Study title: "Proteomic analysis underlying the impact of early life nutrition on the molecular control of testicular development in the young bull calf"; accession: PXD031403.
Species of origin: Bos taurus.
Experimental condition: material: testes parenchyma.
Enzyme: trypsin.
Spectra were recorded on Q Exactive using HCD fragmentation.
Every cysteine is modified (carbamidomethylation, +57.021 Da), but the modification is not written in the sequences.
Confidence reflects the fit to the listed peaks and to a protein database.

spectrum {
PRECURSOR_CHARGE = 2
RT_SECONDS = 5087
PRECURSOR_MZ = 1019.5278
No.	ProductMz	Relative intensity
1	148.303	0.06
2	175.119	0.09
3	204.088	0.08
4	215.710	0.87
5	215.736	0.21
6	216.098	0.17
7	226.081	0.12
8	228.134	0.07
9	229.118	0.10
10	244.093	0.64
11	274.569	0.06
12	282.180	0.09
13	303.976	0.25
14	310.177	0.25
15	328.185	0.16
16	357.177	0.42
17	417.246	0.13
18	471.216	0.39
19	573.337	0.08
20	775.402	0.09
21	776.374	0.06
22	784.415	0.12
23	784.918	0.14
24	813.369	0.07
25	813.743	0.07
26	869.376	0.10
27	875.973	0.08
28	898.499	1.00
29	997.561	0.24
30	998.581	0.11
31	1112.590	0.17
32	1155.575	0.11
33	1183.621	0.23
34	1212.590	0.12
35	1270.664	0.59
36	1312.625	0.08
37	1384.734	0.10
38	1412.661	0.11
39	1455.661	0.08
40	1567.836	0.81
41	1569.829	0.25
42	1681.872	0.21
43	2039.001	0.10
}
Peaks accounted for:
y1 175.119
y3 417.246
y5 573.337
y8 898.499
y9 997.561
y10 1112.590
y11 1183.621
y12 1270.664
y15 1567.836
y15^2+ 784.415
y16 1681.872
b2 244.093
b3 357.177
b4 471.216
y15-H2O^2+ 775.402
b2-H2O 226.081
a2 216.098
int IN 228.134
int EV 229.118
y15^2+ 13C 784.918
Shortlist:
1) NEINPSLSADVPEVGVLER | 99%
Modifications: none
Elemental formula: C87H144N24O32
Monoisotopic mass: 2037.0378 Da
Precursor error: +1.6 ppm
Intensity explained: 63%
Protein: ethanolamine kinase (ETNK2, F1MRD9)
Position in protein: 179-197
Stretches of unproven order: N1-E2, P5-L7, P12-V14, G15-V16, L17-E18